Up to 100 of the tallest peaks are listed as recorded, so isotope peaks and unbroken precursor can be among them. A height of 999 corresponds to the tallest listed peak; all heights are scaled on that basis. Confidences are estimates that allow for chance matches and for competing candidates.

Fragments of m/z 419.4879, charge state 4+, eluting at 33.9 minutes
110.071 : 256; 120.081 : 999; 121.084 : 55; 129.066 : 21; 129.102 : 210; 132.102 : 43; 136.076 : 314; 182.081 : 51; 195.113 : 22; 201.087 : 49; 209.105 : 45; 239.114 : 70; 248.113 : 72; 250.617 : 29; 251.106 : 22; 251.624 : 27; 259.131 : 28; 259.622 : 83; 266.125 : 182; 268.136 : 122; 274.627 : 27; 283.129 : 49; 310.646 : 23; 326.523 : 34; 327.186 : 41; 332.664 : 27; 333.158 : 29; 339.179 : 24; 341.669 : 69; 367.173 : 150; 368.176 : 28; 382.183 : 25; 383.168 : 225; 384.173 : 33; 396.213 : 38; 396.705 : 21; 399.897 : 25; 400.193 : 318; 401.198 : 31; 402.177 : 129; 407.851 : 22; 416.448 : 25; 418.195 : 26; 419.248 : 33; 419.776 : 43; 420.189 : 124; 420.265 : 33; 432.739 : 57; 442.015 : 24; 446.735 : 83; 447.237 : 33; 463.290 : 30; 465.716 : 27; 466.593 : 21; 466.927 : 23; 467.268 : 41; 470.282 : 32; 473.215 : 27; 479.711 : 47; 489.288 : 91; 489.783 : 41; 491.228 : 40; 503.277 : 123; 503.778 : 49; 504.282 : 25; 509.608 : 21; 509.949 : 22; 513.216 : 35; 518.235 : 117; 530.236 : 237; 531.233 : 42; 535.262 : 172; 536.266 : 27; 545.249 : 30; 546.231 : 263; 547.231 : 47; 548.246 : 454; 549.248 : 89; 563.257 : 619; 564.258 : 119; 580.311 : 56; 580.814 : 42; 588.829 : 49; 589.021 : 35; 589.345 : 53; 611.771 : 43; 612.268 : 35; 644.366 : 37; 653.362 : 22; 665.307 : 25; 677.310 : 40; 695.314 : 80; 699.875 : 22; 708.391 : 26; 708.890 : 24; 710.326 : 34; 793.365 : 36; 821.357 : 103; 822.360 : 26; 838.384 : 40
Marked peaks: 132.102 is y1 | 396.213 is b6++ | 446.735 is b7++ | 503.277 is b8++ | 580.311 is b10++ | 644.366 is b11++ | 708.391 is b12++ | 653.362 is y6-NH3 | 327.186 is y6-NH3++ | 699.875 is b12-NH3++ | 136.076 is imm Y | 447.237 is b7++ 13C | 503.778 is b8++ 13C | 504.282 is b8++ 13C2 | 580.814 is b10++ 13C | 708.890 is b12++ 13C
Best match: LRDYSRTIPGKQQL, 0.90
Modified residues: none
Chemical formula: C73H123N23O22
Theoretical neutral mass: 1673.9213 Da
Error: +0.7 ppm
Matched intensity: 12%
Protein match: T-complex protein 1 subunit eta (CCT7, Q99832)
Location: 420-433
Organism: Homo sapiens
Measured neutral mass: 1673.922 Da
Order taken from the database: L1-R6, P9-G10
Probable second peptide in the scan: QRDYFGAHTY [z=3] - 182.081 is y1 | 283.129 is y2 | 400.193 is b3 | 420.189 is y3 | 491.228 is y4 | 548.246 is y5 | 563.257 is b4 | 695.314 is y6 | 710.326 is b5 | 838.384 is b7

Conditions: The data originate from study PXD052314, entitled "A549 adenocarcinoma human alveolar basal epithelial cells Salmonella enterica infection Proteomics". Species in the dataset: Escherichia coli and Homo sapiens. Sample conditions: strain: A549; material: cells. The peptides under study were measured in the absence of a protease digestion step. The instrument in this experiment was Orbitrap Exploris 480; ions were fragmented by HCD.